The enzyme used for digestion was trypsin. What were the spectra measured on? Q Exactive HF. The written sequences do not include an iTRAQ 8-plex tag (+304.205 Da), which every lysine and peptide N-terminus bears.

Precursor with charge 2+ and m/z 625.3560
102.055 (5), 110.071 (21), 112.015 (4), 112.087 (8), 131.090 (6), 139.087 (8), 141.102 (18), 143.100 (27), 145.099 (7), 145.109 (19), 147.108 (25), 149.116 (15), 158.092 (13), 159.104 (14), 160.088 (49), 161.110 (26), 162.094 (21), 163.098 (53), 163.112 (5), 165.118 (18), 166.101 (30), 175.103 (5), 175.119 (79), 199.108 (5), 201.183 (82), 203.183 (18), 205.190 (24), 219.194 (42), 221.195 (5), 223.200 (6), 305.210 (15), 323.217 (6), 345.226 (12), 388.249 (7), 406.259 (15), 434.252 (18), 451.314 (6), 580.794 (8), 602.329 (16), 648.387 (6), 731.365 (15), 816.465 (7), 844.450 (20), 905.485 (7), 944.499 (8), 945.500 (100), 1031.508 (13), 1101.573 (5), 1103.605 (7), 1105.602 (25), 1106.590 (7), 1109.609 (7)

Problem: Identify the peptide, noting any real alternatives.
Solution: TLEQEVAR (firm)

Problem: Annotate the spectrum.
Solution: 102.055 [imm. E], 112.087 [imm. R-NH3], 158.092 [y(1)-NH3+], 175.119 [y(1)+], 305.210 [intact tag], 345.226 [y(3)+], 406.259 [b(1)+], 602.329 [y(5)+], 648.387 [b(3)+], 731.365 [y(6)+], 844.450 [y(7)+], 905.485 [b(5)+]

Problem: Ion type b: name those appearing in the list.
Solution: b1, b3 and b5.